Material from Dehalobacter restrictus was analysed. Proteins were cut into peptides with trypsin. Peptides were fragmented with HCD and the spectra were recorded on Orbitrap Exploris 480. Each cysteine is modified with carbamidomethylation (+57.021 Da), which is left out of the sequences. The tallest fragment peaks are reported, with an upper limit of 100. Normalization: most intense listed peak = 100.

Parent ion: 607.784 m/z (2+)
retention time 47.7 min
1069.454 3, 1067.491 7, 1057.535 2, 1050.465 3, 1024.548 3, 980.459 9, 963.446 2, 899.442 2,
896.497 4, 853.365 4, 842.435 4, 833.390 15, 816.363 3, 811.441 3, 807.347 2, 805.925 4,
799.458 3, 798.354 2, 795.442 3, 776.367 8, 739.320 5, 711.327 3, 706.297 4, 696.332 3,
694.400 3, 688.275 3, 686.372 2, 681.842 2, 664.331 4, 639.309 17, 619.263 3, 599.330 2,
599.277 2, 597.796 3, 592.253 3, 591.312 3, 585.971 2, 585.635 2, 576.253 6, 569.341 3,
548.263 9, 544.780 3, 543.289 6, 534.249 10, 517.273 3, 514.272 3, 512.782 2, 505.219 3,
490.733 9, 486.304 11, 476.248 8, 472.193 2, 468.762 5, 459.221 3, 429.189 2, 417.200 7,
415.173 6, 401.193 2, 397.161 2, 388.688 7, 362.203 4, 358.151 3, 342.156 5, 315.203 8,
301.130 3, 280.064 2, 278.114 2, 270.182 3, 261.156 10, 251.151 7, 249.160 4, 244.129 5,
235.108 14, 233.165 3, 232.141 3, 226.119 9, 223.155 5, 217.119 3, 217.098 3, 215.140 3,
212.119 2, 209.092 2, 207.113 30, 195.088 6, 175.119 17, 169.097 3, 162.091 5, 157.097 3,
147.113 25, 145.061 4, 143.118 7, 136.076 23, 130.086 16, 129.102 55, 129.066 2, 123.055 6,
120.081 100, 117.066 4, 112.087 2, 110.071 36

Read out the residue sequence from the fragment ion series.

The neutral mass is 1213.553 Da for the 2+ precursor at m/z 607.784.

y fragments, read from the C-terminus, starting with one water and one proton (19.018):
y1 147.113: +128.095 = K
y2 261.156: +114.043 = N
y3 362.203: +101.047 = T
y4 476.248: +114.045 = N
y5 639.309: +163.061 = Y
y6 776.367: +137.058 = H
y7 833.390: +57.023 = G
y8 980.459: +147.069 = F
y9 1067.491: +87.032 = S
Difference between MH+ and the last y ion: 147.07 = F

b ladder, starting at 1.007 for a proton, read from the N-terminus:
b2 235.108: +234.101 = a gap that may be A + Y, or F + S, or H + P (this step gives no order)
b ion 576.253: +341.145 = a stretch that the mass alone does not identify
b ion 739.320: +163.067 = Y
b ion 853.365: +114.045 = N
Step from the last b ion to MH+ less water: 343.19 = a stretch that the mass alone does not identify

Peptide: FSFGHYNTNK | calculated mass: 1213.552 Da.

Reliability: secure, 99%
Annotation: 147.113 y1; 261.156 y2; 362.203 y3; 476.248 y4; 639.309 y5; 776.367 y6; 388.688 y6^2; 833.390 y7; 417.200 y7^2; 980.459 y8; 490.733 y8^2; 1067.491 y9; 534.249 y9^2; 235.108 b2; 576.253 b5; 739.320 b6; 853.365 b7; 129.102 y1-H2O; 130.086 y1-NH3; 244.129 y2-NH3; 459.221 y4-NH3; 816.363 y7-NH3; 1050.465 y9-NH3; 217.098 b2-H2O; 207.113 a2; 548.263 a5; 711.327 a6; 195.088 internal GH; 278.114 internal YN; 301.130 internal HY; 342.156 internal FGH; 358.151 internal GHY; 415.173 internal HYN; 429.189 internal SFGH; 472.193 internal GHYN; 505.219 internal FGHY; 110.071 imm H; 120.081 imm F; 136.076 imm Y